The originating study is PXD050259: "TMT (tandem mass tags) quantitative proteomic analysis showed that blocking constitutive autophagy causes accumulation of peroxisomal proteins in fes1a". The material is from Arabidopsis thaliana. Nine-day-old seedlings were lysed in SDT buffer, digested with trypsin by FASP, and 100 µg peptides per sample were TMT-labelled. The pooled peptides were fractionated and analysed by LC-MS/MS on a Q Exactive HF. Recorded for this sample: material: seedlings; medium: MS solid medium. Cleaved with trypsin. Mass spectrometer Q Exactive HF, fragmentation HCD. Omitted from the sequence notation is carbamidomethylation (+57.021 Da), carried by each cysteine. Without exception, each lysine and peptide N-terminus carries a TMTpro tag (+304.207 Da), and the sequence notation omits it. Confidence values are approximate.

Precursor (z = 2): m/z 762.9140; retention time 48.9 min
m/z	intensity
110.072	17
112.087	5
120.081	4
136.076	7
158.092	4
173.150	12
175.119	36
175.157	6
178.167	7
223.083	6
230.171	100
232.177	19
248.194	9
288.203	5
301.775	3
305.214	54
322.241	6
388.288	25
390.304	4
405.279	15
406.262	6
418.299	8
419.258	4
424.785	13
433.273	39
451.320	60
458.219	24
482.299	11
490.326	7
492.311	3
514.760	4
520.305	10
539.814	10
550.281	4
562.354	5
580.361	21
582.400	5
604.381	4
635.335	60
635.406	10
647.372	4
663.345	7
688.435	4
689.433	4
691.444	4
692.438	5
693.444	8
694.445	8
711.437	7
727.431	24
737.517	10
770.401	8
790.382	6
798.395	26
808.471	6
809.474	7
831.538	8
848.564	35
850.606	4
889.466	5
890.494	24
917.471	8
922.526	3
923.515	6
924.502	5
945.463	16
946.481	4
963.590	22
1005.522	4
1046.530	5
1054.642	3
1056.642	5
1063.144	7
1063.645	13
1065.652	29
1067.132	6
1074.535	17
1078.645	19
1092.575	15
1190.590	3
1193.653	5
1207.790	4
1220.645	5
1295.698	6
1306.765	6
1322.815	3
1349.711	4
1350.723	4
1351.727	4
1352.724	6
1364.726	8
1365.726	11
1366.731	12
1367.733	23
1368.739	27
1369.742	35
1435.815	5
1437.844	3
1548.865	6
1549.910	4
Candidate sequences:
1. QSDYFEK, very strong
Calculated mass: 1523.8117 Da
Intensity explained: 33%
Bond coverage: 6 of 6
Protein's organism: Arabidopsis thaliana
Fragment ions: 120.081 = imm(F), 136.076 = imm(Y), 305.214 = whole tag, 405.279 = a1, 433.273 = b1, 451.320 = y1, 492.311 = a2, 520.305 = b2, 562.354 = y2-H2O, 580.361 = y2, 635.335 = b3, 727.431 = y3, 770.401 = a4, 798.395 = b4, 890.494 = y4, 917.471 = a5, 945.463 = b5, 1005.522 = y5, 1074.535 = y6-H2O
Likely interfering peptide: KLEIDDDQKLR, charge 3, m/z 762.46; its peaks: 175.119 = y1, 288.203 = y2, 848.564 = y4, 850.606 = b2, 963.590 = y5, 1193.653 = y7, 1548.865 = y10